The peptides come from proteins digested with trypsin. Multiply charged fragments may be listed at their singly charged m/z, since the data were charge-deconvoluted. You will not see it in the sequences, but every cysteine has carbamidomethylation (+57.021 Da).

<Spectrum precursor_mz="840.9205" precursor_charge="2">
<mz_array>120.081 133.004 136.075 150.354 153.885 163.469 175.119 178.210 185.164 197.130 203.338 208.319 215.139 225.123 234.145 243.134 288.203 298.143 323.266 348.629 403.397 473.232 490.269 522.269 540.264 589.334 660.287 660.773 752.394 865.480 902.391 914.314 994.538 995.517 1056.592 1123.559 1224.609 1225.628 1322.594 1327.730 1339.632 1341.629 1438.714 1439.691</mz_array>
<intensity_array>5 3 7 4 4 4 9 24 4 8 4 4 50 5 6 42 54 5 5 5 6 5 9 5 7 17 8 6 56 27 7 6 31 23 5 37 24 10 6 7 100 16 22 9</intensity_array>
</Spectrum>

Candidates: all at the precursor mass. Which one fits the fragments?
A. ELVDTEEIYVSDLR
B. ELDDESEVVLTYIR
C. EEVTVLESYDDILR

A
b and y ions matched in the spectrum: 12 for A, 4 for B and 3 for C.

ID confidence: secure
Identified fragments:
y11	1339.632
y6	752.394
y2	288.203
a2	215.139
b2	243.134
y9	1123.559
y8	994.538
y7	865.480
y10	1224.609
y12	1438.714
y5	589.334
y4	490.269
y1	175.119
immonium Y	136.075
b5-H2O	540.264
y11-NH3	1322.594
b2-H2O	225.123
y4-NH3	473.232